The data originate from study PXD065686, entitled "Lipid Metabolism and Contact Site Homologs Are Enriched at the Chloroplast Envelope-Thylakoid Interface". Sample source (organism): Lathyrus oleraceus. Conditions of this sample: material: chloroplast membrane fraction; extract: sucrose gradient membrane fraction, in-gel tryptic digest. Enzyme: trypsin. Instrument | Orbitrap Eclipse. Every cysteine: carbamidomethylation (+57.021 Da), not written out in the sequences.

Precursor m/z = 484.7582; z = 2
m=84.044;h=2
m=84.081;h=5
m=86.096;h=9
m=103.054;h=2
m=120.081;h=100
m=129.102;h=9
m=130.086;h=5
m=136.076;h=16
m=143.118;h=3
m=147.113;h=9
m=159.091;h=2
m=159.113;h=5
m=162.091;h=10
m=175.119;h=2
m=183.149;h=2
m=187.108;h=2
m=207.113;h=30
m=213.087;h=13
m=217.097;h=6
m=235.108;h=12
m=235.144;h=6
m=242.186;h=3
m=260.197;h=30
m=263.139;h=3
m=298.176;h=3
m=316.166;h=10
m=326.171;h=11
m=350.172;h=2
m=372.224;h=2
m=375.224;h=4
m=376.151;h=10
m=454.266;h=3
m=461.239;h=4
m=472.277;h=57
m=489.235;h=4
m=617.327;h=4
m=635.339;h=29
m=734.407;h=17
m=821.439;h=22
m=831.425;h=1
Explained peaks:
84.081  K-NH3 immonium
86.096  L/I immonium
120.081  F immonium
129.102  y1-H2O
130.086  y1-NH3
136.076  Y immonium
147.113  y1
159.113  internal SV-CO
187.108  internal SV
207.113  a2
213.087  internal PD
217.097  b2-H2O
235.108  b2
235.144  internal VY-CO
242.186  y2-H2O
260.197  y2
263.139  internal VY
316.166  b3-H2O
326.171  internal PDI
350.172  internal SVY
375.224  y3
376.151  internal YPD
454.266  y4-H2O
472.277  y4
489.235  internal YPDI
617.327  y5-H2O
635.339  y5
734.407  y6
821.439  y7
Peptide candidates: {"FSVYPDIK": "99%"}
PTMs: none | Elemental formula: C47H69N9O13 | Calculated mass: 967.5015 Da | Precursor mass error: +0.4 ppm | Intensity explained: 93% | Backbone bonds with an ion: 7 of 7 | Organism: Pisum sativum | Precursor neutral mass: 967.502 Da